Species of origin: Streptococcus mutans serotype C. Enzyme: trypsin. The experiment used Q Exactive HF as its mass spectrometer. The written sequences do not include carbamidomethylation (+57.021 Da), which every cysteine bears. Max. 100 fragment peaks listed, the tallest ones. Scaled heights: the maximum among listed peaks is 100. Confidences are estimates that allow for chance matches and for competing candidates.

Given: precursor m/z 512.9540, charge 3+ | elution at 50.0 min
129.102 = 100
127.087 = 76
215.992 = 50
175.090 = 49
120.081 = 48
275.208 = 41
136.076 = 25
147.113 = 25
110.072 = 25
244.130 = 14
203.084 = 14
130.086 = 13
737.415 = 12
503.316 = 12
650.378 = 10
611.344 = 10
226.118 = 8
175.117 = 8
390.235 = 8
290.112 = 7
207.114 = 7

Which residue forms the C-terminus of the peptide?
It is lysine (K).

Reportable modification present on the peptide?
None.

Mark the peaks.
  147.113 y1 +K
  275.208 y2 +K
  390.235 y3 +D
  503.316 y4 +I
  650.378 y5 +F
  737.415 y6 +S
  611.344 y10 2+
  203.084 b2 +AM
  129.102 y1-H2O
  130.086 y1-NH3
  175.090 a2
  244.130 internal DK
  120.081 Imm-F

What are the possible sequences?
AMIKEVQSFIDKK (confidence 0.99)

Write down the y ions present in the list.
y1, y2, y3, y4, y5, y6 and y10.

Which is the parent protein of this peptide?
Siderophore ABC transporter substrate-binding protein (IGS65_003235, A0AAX1K482), residues 326 to 338.